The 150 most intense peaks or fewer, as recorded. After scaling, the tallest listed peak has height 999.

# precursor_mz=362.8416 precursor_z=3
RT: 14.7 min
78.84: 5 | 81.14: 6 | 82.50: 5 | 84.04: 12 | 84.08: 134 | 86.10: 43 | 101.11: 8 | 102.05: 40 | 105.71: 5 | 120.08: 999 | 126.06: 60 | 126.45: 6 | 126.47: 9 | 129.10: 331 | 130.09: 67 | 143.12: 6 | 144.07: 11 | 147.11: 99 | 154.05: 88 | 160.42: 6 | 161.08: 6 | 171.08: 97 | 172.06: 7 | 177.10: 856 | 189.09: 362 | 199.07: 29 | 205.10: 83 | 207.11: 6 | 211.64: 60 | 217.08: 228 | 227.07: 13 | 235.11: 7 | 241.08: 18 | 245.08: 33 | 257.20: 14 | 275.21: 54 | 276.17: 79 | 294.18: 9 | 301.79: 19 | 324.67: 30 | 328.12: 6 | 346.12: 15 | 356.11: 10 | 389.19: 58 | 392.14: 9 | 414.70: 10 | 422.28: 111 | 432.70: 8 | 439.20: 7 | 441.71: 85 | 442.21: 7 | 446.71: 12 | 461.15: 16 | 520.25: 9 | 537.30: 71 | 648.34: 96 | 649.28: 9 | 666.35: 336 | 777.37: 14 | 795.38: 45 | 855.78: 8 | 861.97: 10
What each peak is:
- imm. F, 120.08
- a2, 177.10
- int SE-CO, 189.09
- y5, 666.35
- y1-H2O, 129.10
- int SE, 217.08
- imm. K-NH3, 84.08
- y3, 422.28
- y1, 147.11
- y5-H2O, 648.34
- y7++, 441.71
- b2, 205.10
- int FK, 276.17
- y4, 537.30
- y1-NH3, 130.09
- y3++, 211.64
- y6-H2O++, 389.19
- y2, 275.21
- y6, 795.38
- imm. E, 102.05
- int ED, 245.08
- y5-H2O++, 324.67
- int SE-H2O, 199.07
- int SEED, 461.15
- int SEE, 346.12
- y2-H2O, 257.20
- y6-H2O, 777.37
- int ED-H2O, 227.07
- imm. E-H2O, 84.04
- imm. K, 101.11
- int FS, 235.11
- int SEE-H2O, 328.12
- int FS-CO, 207.11
Assignment: GFSEEDFKK (confident, 99%)
Mods: none | Formula: C49H71N11O17 | Share of listed intensity explained: 90% | Cleavages seen: 7 of 8 | Source protein: SEC7 domain-containing protein (SMACR_09048, A0A8S8ZE57) | Protein positions: 1810-1818 | Observed mass: 1085.503 Da | Residues whose order the peaks leave open: G1-F2

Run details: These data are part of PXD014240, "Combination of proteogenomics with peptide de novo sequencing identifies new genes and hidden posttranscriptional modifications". Origin (species): Sordaria macrospora. Sample details: strain: R19027 (wild type); genotype: wild type; genome: PRJNA391581; material: mycelium; time: 7 days; medium: BMM liquid medium; method: trypsin digestion, pH 8. The proteins had been digested by trypsin.